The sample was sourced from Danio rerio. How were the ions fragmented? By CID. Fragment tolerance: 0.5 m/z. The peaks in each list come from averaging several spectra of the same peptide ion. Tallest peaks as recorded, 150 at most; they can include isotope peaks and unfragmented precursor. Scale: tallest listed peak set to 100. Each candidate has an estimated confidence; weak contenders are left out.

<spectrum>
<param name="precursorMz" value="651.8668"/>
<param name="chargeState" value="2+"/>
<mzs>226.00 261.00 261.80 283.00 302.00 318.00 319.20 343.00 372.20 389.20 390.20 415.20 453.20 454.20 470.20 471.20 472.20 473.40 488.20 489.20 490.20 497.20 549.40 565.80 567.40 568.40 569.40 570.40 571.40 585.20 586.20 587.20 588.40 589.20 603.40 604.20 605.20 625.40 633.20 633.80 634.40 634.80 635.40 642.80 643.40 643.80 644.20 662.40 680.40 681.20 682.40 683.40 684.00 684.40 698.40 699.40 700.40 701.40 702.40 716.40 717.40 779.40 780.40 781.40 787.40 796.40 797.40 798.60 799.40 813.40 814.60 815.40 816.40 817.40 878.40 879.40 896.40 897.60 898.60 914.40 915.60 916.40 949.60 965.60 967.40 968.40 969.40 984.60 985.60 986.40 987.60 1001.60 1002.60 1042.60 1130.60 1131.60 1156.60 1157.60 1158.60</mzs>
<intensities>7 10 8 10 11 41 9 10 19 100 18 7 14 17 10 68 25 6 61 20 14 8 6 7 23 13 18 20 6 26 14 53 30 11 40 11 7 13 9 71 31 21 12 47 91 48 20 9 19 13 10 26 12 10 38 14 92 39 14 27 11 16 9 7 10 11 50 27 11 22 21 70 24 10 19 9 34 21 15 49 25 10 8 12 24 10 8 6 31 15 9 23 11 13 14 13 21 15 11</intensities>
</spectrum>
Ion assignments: y2 +NK (261.00), y3 +G (318.00), y5 +VA (488.20), y6 +V (587.20), y7 +L (700.40), y8 +I (813.40), y10 +ST (1001.60), y11 +E (1130.60), y11++ (565.80), b3 +TAE (302.00), b6 +STI (603.40), b7 +L (716.40), b8 +V (815.40), b10 +VA (985.60), b11 +G (1042.60), b12 +N (1156.60), y5-H2O (470.20), y10-NH3 (984.60), b6-H2O (585.20), b7-H2O (698.40), b8-H2O (797.40), y4 or b4 (389.20), y9 or b9 (914.40), prec-H2O++ (642.80), prec-NH3++ (643.80), y5 M+1 (489.20), b7-H2O M+1 (699.40), y7 M+1 (701.40), b7 M+1 (717.40), b8-H2O M+1 (798.60), b8 M+1 (816.40), b10 M+1 (986.40), y10 M+1 (1002.60), y11 M+1 (1131.60), b12 M+1 (1157.60)
ID: TAESTILVVAGNK (99%)
Modified residues: none
Molecular formula: C56H99N15O20
Monoisotopic mass: 1301.7191 Da
Explained intensity: 50%